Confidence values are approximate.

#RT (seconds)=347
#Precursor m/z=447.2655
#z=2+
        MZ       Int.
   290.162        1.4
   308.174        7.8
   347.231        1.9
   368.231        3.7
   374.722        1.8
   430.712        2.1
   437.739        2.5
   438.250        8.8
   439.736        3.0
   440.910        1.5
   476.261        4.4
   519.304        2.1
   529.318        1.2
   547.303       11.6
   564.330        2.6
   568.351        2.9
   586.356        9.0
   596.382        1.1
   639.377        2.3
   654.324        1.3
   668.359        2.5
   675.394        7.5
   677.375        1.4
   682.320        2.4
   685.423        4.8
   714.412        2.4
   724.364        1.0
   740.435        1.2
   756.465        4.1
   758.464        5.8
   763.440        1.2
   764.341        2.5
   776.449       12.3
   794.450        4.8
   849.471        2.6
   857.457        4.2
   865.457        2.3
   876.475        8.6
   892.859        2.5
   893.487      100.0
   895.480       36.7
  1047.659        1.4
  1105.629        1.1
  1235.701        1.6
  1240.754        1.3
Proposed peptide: HAVPAAKTV
ID confidence: 0.99
Explained intensity: 28% | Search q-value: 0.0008 | Taxon: Homo sapiens | Residues whose order the peaks leave open: P4-A5
Peak identities: 290.162 = b3-H2O, 308.174 = b3, 347.231 = y3, 368.231 = internal PAAK, 438.250 = prec-H2O++, 476.261 = b5, 519.304 = a6, 547.303 = b6, 568.351 = y6-H2O, 586.356 = y6, 675.394 = b7, 685.423 = y7, 756.465 = y8, 776.449 = b8

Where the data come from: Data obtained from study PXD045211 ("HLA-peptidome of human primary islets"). Sample origin: Homo sapiens. The study asks how interferon-alpha changes the HLA class I peptide repertoire presented by pancreatic beta cells, relevant to type 1 diabetes. This dataset holds the validation arm: HLA-I-bound peptides eluted from untreated primary human islet preparations from two non-diabetic donors, each injected twice. Experimental condition: material: pancreatic islets; clinical group: non-diabetic donor; treatment: none (untreated); extract: HLA class I-bound peptides (W6/32 immunoprecipitation). These peptides were analyzed without prior protease digestion. MS instrument: timsTOF SCP.